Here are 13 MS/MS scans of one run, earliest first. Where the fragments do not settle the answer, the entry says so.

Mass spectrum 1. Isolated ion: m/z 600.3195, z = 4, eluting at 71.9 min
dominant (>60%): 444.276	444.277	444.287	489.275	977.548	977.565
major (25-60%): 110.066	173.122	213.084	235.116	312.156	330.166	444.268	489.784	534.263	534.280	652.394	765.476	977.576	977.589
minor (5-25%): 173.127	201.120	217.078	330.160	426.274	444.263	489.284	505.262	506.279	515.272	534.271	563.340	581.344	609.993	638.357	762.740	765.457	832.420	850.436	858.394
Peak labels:
ion	m/z
y4	444.277
y5	581.344
y7	765.457
y9	977.548
y9^2+	489.275
b2	201.120
b3	330.166
y4-H2O	426.274
y5-H2O	563.340
b3-H2O	312.156
a2	173.127
int PDLAH	534.271
Peptide matches:
1. LSELEPHVNGPFTPDLAHPLSK (very likely, 90%)

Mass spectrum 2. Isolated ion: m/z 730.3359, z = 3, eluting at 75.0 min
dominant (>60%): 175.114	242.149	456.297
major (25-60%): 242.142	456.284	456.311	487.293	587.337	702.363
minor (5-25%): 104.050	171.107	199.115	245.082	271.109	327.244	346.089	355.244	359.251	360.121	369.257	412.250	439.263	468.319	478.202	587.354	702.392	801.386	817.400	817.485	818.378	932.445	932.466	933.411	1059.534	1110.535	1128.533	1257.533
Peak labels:
ion	m/z
y4	456.297
y5	587.337
y6	702.363
y7	817.400
b3	242.149
b5	468.319
b12	1257.533
y4-NH3	439.263
int DDD	346.089
Imm-M	104.050
Peptide matches:
1. AVALLGEDDEDEDDDMPLAR (very likely, 90%)

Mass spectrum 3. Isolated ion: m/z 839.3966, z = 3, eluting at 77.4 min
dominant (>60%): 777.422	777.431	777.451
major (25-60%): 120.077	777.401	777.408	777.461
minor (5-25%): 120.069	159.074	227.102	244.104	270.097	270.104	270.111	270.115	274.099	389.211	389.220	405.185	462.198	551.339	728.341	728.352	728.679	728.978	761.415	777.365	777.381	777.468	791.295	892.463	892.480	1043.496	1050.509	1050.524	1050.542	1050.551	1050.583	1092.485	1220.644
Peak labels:
ion	m/z
y4	551.339
y6	777.422
y6^2+	389.220
y7	892.463
y9	1050.524
y11	1220.644
y19^2+	1043.496
y20^3+	728.352
a2	159.074
Peptide matches:
1. GEFPGDYGWDTAGLSADPETFKR (very likely, 90%)

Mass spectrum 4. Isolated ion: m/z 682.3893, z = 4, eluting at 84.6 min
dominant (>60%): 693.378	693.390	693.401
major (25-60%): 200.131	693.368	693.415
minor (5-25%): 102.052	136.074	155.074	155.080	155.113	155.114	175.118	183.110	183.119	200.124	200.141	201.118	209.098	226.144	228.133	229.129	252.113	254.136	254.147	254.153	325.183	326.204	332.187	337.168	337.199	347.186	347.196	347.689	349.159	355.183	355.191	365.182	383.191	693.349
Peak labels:
ion	m/z
y1	175.118
y7	693.378
y7^2+	347.196
b2	228.133
b3	325.183
b4-NH3	365.182
a2	200.141
int PGV	254.147
int PGGH	349.159
int PGVE	383.191
Peptide matches:
1. NLPGVEVTSVDRLNLLQLAPGGHLGR via the M+1 peak (toss-up, 40%)
2. NLPGVEVTSVDRLN(deam)LLQLAPGGHLGR (long shot, 5%)

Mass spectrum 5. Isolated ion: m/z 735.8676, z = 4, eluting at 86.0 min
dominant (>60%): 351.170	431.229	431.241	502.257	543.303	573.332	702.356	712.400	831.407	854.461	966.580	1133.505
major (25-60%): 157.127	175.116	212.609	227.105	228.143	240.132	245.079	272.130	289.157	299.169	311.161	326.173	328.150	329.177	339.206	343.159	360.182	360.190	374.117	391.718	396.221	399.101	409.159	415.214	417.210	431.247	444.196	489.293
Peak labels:
ion	m/z
y1	175.116
y3	289.157
y5	431.241
y8	702.356
y9	831.407
y3-NH3	272.130
int APLG	339.206
Peptide matches:
1. LAPLGGAFPAAALAGDEDGLDADEEAAAAGGR via the M+1 peak (toss-up, 60%)

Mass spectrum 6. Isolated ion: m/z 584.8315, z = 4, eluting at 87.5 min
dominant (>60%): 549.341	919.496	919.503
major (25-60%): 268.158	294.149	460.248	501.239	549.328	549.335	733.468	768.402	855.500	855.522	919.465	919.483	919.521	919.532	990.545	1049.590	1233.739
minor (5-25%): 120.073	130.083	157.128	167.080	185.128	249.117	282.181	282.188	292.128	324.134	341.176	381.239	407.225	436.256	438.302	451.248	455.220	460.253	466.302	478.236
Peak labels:
ion	m/z
y2	294.149
y3	407.225
y8	919.496
y8^2+	460.248
y9	990.545
b2	185.128
b3	282.181
b5	466.302
b8	733.468
y8-H2O^2+	451.248
int PALPG	436.256
int PALPGL	549.341
Peptide matches:
1. LAPALPGLIGGSADLAPSNLTLM(ox)K (very likely, 90%)

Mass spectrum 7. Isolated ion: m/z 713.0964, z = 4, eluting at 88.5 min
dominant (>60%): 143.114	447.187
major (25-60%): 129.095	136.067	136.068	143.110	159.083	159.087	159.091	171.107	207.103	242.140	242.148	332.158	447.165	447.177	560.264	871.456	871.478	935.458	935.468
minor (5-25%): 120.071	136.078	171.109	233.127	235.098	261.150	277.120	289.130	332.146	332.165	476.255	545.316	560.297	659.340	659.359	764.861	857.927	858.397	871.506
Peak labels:
ion	m/z
y8	935.458
y13^2+	764.861
b3	242.148
b5	476.255
y8-CH4SO	871.456
Imm-Y	136.078
Imm-W	159.091
Peptide matches:
1. GLAYAPYADLVWFETSEPSM(ox)EEAKK via the M+1 peak (long shot, 25%)

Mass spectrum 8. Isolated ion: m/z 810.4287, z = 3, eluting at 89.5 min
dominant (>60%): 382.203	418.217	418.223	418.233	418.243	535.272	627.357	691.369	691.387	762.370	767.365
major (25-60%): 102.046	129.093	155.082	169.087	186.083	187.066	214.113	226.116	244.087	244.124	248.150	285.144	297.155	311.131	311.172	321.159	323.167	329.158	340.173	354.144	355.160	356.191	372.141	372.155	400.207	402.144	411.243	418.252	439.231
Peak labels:
ion	m/z
y4	418.233
y7	691.369
b5	372.155
b5-H2O	354.144
b10-H2O	767.365
Peptide matches:
1. GGADAAAVTAAAAAAAAAAATAATATPSSK (toss-up, 60%)

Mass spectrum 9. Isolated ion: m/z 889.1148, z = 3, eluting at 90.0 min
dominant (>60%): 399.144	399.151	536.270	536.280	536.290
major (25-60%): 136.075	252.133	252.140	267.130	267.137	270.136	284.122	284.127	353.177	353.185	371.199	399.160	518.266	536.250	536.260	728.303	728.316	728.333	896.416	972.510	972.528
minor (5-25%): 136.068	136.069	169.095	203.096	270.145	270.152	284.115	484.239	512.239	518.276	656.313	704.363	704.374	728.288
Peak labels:
ion	m/z
y2	267.137
y5	536.270
y7	704.363
b10	972.510
y5-H2O	518.266
b7-H2O	656.313
Imm-Y	136.075
Peptide matches:
1. DGSITSIQAVYVPADDLTDPAPATTF (toss-up, 60%)

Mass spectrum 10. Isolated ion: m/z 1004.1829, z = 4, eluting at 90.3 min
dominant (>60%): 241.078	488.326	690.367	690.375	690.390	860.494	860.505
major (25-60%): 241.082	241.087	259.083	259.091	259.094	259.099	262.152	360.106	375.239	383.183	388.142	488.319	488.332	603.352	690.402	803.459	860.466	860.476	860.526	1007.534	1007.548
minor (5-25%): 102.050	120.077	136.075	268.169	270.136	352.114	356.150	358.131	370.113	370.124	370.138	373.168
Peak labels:
ion	m/z
y2	262.152
y3	375.239
y4	488.319
y5	603.352
y6	690.375
y7	803.459
y8	860.476
y9	1007.548
int EDD	360.106
Peptide matches:
1. AALGPLDDNM(ox)EEDDEEEEEEEEDAGNDFGLSDLLSR (toss-up, 60%)

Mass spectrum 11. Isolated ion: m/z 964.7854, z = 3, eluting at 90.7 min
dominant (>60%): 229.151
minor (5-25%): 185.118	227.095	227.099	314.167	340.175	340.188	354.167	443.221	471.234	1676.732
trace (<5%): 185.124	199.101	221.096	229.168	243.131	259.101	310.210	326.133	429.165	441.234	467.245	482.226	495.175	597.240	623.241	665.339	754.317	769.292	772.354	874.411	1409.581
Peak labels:
ion	m/z
y2	229.151
b3	314.167
b4	443.221
b16	1676.732
int PEL	340.188
int TPEL	441.234
Peptide matches:
1. ALEEIGAGDQGHMFGYATDETPELMPL (toss-up, 60%)

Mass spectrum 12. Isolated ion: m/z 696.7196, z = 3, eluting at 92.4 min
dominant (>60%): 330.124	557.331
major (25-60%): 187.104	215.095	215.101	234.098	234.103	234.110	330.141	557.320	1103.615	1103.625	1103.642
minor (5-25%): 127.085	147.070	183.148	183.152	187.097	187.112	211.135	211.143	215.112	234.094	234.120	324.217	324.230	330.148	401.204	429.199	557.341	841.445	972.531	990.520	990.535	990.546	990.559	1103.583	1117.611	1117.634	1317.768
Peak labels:
ion	m/z
y2	234.110
y5	557.331
b2	215.101
b3	330.124
b4	429.199
a2	187.104
a4	401.204
int ILP	324.230
Peptide matches:
1. DVDVPVIGGHAGSTILPLLSQ (very likely, 85%)

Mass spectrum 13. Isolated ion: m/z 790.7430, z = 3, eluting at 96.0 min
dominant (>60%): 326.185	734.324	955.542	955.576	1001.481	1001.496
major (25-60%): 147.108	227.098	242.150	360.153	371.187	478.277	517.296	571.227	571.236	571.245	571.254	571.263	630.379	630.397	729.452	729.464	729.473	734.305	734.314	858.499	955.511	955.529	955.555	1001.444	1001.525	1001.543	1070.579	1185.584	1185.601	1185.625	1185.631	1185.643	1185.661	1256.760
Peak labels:
ion	m/z
y4	517.296
y5	630.379
y6	729.452
y7	858.499
y8	955.542
y8^2+	478.277
y9	1070.579
b7	734.314
b10	1001.481
b12	1185.601
int GLA	242.150
int PGGPFD	571.254
Peptide matches:
1. YPGGPFDPLGLADDPEVLQELK (very likely, 90%)

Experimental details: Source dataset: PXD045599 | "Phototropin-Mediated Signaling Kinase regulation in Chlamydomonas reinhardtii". Organism: Chlamydomonas reinhardtii. Peptides were produced with trypsin as the protease. Acquired on TripleTOF 5600.